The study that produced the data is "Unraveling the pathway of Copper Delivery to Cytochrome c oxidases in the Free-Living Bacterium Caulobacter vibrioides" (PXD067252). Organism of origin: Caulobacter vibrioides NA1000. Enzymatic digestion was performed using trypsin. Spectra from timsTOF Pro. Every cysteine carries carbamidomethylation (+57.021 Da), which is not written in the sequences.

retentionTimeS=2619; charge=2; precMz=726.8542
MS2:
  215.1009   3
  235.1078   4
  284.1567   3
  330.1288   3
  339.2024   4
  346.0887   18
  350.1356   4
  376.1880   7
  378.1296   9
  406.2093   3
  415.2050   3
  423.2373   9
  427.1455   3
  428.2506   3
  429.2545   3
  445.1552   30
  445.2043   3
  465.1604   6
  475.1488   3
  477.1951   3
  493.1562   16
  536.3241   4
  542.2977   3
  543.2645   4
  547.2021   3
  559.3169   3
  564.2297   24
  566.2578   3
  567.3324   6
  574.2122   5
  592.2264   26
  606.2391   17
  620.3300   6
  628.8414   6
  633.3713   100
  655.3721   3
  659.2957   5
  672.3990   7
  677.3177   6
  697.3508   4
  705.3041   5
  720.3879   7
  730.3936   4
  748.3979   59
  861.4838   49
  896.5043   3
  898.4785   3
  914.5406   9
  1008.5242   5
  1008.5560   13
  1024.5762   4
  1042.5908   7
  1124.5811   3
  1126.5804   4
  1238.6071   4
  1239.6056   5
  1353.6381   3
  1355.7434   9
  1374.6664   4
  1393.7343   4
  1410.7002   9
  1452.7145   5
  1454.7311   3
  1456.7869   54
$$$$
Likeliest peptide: VDDDFIDPLTFR
Estimated confidence: 0.99
Alternative assignments: n/a
Mods: none
Monoisotopic mass: 1451.6933 Da
Mass error: +0.4 ppm
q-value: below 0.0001
Source protein: Circularly permuted ATP-grasp type 2 protein (CCNA_01674, A0A0H3C758)
Protein positions: 295-306
Organism: Caulobacter vibrioides
Neutral mass: 1451.694 Da
Fragment matches: 423.2373 y3; 536.3241 y4; 633.3713 y5; 748.3979 y6; 861.4838 y7; 1008.5560 y8; 1238.6071 y10; 1353.6381 y11; 677.3177 y11 2+; 215.1009 b2; 330.1288 b3; 445.1552 b4; 592.2264 b5; 705.3041 b6; 406.2093 y3-NH3; 730.3936 y6-H2O; 427.1455 b4-H2O; 574.2122 b5-H2O; 564.2297 a5; 346.0887 internal DDD; 376.1880 internal DFI; 378.1296 internal DDF; 493.1562 internal DDDF; 1239.6056 y10 M+1